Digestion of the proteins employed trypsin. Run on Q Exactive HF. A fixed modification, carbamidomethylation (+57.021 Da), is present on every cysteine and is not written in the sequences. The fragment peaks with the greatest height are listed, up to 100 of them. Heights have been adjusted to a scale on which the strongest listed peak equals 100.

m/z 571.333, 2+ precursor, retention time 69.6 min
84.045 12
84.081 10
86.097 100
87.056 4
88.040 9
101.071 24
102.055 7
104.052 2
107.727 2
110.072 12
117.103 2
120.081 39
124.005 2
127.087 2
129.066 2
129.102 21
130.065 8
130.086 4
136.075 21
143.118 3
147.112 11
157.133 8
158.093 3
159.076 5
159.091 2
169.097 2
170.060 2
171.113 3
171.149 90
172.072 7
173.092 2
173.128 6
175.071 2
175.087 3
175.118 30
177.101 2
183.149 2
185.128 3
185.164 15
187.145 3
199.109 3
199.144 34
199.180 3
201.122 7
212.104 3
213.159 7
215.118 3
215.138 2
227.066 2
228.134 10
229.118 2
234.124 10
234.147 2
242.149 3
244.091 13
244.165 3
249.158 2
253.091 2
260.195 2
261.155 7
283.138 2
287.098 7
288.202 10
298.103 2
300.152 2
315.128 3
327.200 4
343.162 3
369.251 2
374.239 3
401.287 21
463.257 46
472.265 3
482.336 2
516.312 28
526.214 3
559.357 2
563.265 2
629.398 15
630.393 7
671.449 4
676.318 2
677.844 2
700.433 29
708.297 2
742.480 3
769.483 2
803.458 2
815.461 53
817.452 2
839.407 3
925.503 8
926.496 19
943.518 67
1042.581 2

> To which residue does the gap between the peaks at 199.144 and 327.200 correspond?
The difference is 128.056, which corresponds to glutamine (Q), residue mass 128.059.

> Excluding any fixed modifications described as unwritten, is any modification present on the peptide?
None.

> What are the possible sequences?
VVQDALDILR [99%]

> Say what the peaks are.
175.12 y_1, 288.20 y_2, 401.29 y_3, 516.31 y_4, 629.40 y_5, 700.43 y_6, 815.46 y_7, 943.52 y_8, 472.27 y_8(2+), 1042.58 y_9, 199.14 b_2, 327.20 b_3, 158.09 y_1-NH3, 925.50 y_8-H2O, 926.50 y_8-NH3, 463.26 y_8-H2O(2+), 171.15 a_2, 157.13 internal-AL-CO, 185.13 internal-AL, 201.12 internal-LD-CO, 228.13 internal-VQ, 229.12 internal-LD, 244.09 internal-QD, 300.15 internal-DAL, 315.13 internal-QDA, 343.16 internal-VQD, 84.05 immonium Q-NH3, 86.10 immonium L/I, 88.04 immonium D, 101.07 immonium Q

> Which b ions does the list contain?
b2 and b3.

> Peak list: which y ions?
y1, y2, y3, y4, y5, y6, y7, y8 and y9.

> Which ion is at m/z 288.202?
The m/z 288.202 peak is y_2, meaning the last 2 residues (LR), charge 1+.